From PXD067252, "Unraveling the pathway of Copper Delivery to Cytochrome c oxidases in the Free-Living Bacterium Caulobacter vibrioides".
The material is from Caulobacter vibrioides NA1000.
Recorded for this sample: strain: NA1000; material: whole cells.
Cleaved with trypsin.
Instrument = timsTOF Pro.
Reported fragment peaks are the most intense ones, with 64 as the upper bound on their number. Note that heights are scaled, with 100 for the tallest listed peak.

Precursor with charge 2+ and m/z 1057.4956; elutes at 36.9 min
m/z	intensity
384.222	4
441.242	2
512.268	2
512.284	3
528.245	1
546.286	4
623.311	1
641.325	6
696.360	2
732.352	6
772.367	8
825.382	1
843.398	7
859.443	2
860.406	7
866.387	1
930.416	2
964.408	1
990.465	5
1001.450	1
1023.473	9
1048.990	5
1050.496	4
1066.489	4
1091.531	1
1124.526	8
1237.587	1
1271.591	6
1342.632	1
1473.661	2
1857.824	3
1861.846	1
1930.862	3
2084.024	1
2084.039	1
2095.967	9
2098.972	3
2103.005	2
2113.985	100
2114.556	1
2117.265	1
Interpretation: LAAQGAEMAFTYQGEELER - 0.99
PTMs: none
Monoisotopic mass: 2112.9786 Da
Bonds covered: 11 of 18
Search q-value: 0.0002
From protein: Enoyl-[acyl-carrier-protein] reductase [NADH] (fabI, A0A0H3CEH0)
Taxon: Caulobacter vibrioides
Specificity: one end was not made by the enzyme
Fragment assignments: 384.222 is b4, 441.242 is b5, 512.284 is b6, 546.286 is y4, 623.311 is b7-18, 641.325 is b7, 732.352 is y6, 772.367 is b8, 825.382 is b9-18, 843.398 is b9, 860.406 is y7, 990.465 is b10, 1023.473 is y8, 1048.990 is precursor-17^2, 1091.531 is b11, 1124.526 is y9, 1271.591 is y10, 1342.632 is y11, 1473.661 is y12, 2113.985 is precursor